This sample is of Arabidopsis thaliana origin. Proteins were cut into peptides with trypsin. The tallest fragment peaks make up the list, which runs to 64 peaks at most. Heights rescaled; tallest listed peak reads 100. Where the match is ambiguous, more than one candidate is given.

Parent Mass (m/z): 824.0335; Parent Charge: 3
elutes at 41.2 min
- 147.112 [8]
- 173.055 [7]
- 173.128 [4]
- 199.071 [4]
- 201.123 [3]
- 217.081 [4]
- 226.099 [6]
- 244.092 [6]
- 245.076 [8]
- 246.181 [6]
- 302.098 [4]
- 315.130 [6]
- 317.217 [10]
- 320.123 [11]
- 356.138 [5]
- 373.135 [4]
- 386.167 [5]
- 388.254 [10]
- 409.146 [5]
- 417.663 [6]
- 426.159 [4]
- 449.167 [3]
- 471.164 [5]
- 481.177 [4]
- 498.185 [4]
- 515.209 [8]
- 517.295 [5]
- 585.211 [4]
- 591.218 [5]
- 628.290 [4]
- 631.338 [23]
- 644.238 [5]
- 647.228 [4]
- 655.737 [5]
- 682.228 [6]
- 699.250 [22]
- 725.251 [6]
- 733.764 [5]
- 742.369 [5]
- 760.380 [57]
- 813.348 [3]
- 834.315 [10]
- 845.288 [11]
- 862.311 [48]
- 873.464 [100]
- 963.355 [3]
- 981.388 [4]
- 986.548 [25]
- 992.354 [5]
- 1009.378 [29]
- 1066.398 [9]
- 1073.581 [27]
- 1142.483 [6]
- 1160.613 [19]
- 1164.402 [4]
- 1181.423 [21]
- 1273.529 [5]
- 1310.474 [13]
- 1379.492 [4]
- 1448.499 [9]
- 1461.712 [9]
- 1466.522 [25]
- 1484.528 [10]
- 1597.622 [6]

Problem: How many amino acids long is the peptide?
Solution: A total of 22 residues.

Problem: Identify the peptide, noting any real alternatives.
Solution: {"SMHDNNYFGDESSIIENEAAVK": "99%"}

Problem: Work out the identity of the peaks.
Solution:
147.11 y1
173.06 internal GD
173.13 internal SI-CO
199.07 internal ES-H2O
201.12 internal SI
217.08 internal ES
244.09 internal EN
245.08 internal DE
246.18 y2
302.10 internal GDE
315.13 internal NEA
317.22 y3
320.12 internal FGD
356.14 b3
373.14 internal ENE
386.17 internal NEAA
388.25 y4
449.17 internal FGDE
471.16 b4
481.18 internal HDNN
517.30 y5
585.21 b5
591.22 b10^2
631.34 y6
647.23 b11-NH3^2
655.74 b11^2
682.23 b6-NH3
699.25 b6
733.76 b13-H2O^2
742.37 y7-H2O
760.38 y7
834.32 a7
845.29 b7-NH3
862.31 b7
873.46 y8
981.39 a8
986.55 y9
992.35 b8-NH3
1009.38 b8
1066.40 b9
1073.58 y10
1160.61 y11
1164.40 b10-NH3
1181.42 b10
1310.47 b11
1379.49 b12-H2O
1461.71 y14
1466.52 b13-H2O
1484.53 b13
1597.62 b14

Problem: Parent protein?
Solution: SNF1-related protein kinase catalytic subunit alpha KIN10 (KIN10, Q38997), residues 444 to 465; it is shared, with other genes numbering 3.